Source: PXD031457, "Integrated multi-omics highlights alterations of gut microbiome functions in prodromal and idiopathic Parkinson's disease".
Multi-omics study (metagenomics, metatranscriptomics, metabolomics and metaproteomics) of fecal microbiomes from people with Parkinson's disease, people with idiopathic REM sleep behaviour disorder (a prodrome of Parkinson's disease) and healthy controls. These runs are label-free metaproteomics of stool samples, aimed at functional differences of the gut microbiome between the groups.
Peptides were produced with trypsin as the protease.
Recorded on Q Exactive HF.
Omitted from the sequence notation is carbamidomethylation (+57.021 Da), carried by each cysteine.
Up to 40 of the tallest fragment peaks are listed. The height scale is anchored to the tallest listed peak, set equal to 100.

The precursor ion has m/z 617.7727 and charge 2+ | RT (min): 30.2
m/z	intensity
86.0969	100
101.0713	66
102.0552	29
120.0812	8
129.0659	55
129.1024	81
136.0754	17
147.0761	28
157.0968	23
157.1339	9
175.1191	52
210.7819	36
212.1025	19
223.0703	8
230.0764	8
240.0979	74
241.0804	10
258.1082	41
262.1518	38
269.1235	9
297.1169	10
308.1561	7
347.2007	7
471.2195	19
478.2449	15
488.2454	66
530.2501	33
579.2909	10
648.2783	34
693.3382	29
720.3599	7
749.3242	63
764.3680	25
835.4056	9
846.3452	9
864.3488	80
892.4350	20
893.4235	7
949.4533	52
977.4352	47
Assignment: EQLDTCPESR 0.99
Theoretical neutral mass: 1233.5296 Da
Intensity explained: 58%
Cleavages seen: 7 of 9
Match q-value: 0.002
Observed mass: 1233.531 Da
Order not fixed by the main ion series: E1-Q2, P7-E8
Peak labels:
86.0969	100	L/I immonium
101.0713	66	Q immonium
102.0552	29	a1
120.0812	8	?
129.0659	55	?
129.1024	81	?
136.0754	17	?
147.0761	28	?
157.0968	23	?
157.1339	9	?
175.1191	52	y1
210.7819	36	?
212.1025	19	?
223.0703	8	?
230.0764	8	?
240.0979	74	b2-18
241.0804	10	b2-17
258.1082	41	b2
262.1518	38	y2
269.1235	9	?
297.1169	10	?
308.1561	7	?
347.2007	7	?
471.2195	19	y4-17
478.2449	15	?
488.2454	66	y4
530.2501	33	?
579.2909	10	?
648.2783	34	y5
693.3382	29	?
720.3599	7	?
749.3242	63	y6
764.3680	25	?
835.4056	9	?
846.3452	9	y7-18
864.3488	80	y7
892.4350	20	?
893.4235	7	?
949.4533	52	?
977.4352	47	y8